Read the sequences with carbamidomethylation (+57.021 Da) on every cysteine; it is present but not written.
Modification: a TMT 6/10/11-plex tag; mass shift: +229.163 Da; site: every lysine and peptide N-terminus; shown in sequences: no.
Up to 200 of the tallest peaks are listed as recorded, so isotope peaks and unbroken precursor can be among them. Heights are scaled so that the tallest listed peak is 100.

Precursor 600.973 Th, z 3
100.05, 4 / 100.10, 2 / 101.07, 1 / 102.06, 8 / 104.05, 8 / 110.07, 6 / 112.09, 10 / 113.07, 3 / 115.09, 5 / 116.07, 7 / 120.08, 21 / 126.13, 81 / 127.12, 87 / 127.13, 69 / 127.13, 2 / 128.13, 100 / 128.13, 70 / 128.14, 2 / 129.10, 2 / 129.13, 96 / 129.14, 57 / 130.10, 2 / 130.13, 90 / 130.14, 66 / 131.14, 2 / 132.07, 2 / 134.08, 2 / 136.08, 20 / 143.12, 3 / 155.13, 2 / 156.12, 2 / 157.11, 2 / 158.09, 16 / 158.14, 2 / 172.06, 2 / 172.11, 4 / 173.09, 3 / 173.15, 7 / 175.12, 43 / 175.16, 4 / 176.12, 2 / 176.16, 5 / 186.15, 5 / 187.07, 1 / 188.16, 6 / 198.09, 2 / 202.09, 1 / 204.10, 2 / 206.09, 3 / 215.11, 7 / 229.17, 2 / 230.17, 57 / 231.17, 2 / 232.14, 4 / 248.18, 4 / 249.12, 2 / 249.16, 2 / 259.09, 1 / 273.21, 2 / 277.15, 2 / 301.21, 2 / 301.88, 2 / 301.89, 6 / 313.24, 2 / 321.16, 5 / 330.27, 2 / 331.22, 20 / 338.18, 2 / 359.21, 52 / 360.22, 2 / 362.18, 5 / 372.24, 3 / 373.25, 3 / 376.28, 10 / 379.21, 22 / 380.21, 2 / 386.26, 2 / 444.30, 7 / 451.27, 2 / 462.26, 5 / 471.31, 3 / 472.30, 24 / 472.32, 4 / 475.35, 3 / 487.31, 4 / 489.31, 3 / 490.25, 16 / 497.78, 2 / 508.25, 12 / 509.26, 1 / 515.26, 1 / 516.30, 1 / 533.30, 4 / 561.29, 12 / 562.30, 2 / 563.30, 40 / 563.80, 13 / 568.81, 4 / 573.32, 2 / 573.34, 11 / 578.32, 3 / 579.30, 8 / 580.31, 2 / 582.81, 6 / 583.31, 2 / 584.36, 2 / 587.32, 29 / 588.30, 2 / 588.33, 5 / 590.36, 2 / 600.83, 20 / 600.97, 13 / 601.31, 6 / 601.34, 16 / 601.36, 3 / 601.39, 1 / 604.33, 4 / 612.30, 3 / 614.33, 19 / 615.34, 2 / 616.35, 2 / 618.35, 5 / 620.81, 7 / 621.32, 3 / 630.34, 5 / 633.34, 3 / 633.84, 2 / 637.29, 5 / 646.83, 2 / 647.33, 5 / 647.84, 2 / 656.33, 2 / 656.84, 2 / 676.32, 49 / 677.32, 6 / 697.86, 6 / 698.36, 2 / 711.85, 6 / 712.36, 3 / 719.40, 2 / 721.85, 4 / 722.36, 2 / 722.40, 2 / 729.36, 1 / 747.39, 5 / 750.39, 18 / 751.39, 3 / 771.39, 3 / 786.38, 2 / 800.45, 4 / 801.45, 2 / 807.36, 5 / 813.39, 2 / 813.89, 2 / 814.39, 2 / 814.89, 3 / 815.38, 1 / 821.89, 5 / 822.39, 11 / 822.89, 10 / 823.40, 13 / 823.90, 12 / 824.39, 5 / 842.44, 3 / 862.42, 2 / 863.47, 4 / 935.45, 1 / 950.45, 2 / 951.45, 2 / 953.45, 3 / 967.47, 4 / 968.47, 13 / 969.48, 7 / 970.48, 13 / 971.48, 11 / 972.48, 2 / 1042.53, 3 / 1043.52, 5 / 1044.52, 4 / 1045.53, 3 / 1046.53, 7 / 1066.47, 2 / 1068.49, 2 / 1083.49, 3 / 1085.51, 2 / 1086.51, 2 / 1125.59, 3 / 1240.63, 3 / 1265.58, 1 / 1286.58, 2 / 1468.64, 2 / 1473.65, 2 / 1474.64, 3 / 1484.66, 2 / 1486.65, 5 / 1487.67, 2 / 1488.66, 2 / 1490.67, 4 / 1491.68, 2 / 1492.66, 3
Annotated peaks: {"102.06": "imm E", "104.05": "imm M", "112.09": "imm R-NH3", "120.08": "imm F", "126.13": "reporter ion", "127.12": "reporter ion", "127.13": "reporter ion", "127.13": "reporter ion", "128.13": "reporter ion", "128.13": "reporter ion", "128.14": "reporter ion", "129.13": "reporter ion", "129.14": "reporter ion", "130.13": "reporter ion", "130.14": "reporter ion", "131.14": "reporter ion", "157.11": "y1-H2O", "158.09": "y1-NH3", "175.12": "y1", "176.12": "y1 isotope", "187.07": "internal AN[Deamidated]", "215.11": "y2-NH3", "230.17": "cleaved tag", "231.17": "cleaved tag isotope", "232.14": "y2", "259.09": "internal EE", "331.22": "a1", "359.21": "b1", "360.22": "b1 isotope", "362.18": "y3-NH3", "379.21": "y3", "380.21": "y3 isotope", "462.26": "a2", "487.31": "internal KE", "489.31": "internal MK", "490.25": "b2", "497.78": "y6++", "508.25": "y4", "509.26": "y4 isotope", "533.30": "a3", "561.29": "b3", "562.30": "b3 isotope", "563.30": "y7++", "563.80": "y7++ isotope", "582.81": "b6++", "583.31": "b6++ isotope", "600.97": "p+++", "601.31": "p+++ isotope", "604.33": "internal N[Deamidated]MK", "612.30": "y8-NH3++", "616.35": "internal KEE", "618.35": "internal MKE", "620.81": "y8++", "621.32": "y8++ isotope", "637.29": "y5", "647.33": "b7++", "647.84": "b7++ isotope", "656.33": "y9++", "656.84": "y9++ isotope", "676.32": "b4", "677.32": "b4 isotope", "711.85": "b8++", "712.36": "b8++ isotope", "721.85": "y10++", "722.36": "y10++ isotope", "747.39": "internal MKEE", "807.36": "b5", "1125.59": "y7", "1240.63": "y8"}
Likeliest peptide: EMAN[Deamidated]MKEEFGR [confident, 99%]
Calculated monoisotopic mass: 1799.8952 Da | Cleavages seen: 10 of 10 | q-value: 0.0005 | Protein: Myosin-6 (Myh6, Q02566) | Species: Mus musculus | Residues whose order the peaks leave open: none

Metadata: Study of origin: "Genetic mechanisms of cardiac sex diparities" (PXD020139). The analysed material came from Mus musculus. Experimental condition: material: heart; mixed conditions: sexes and strains or genotypes in one TMT set; fraction: 3. The proteins were cleaved with trypsin. Recorded with HCD fragmentation (instrument: Q Exactive HF).